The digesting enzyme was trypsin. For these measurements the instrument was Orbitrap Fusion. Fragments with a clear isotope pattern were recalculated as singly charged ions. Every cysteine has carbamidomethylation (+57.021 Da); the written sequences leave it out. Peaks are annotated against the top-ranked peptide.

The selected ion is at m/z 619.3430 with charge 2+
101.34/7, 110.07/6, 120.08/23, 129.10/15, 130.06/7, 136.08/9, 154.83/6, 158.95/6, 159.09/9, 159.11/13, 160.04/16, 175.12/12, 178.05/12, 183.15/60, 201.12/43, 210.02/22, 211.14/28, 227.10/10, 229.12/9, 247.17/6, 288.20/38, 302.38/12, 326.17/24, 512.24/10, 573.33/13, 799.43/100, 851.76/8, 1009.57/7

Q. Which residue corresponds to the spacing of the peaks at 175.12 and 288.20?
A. The peaks are 113.08 apart, matching leucine or isoleucine (L/I) with residue mass 113.08.

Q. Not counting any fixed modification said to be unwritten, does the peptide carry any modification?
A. No, there is none to report.

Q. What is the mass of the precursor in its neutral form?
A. Mass (neutral) 1236.671 Da, computed as (m/z − 1.00728) × 2.

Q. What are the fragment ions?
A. y1 at 175.12; y2 at 288.20; y5 at 573.33; y7 at 799.43; y9 at 1009.57; b2 at 229.12; b3 at 326.17; a2 at 201.12; internal-LP-CO at 183.15; internal-LP at 211.14; internal-PE at 227.10

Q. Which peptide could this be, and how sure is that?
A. DLPLPEVADLR
Confidence: 99%

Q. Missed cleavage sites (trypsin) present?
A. Count: 0.

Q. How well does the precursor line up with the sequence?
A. The deviation from the calculated m/z of 619.3430 is 0.0 ppm.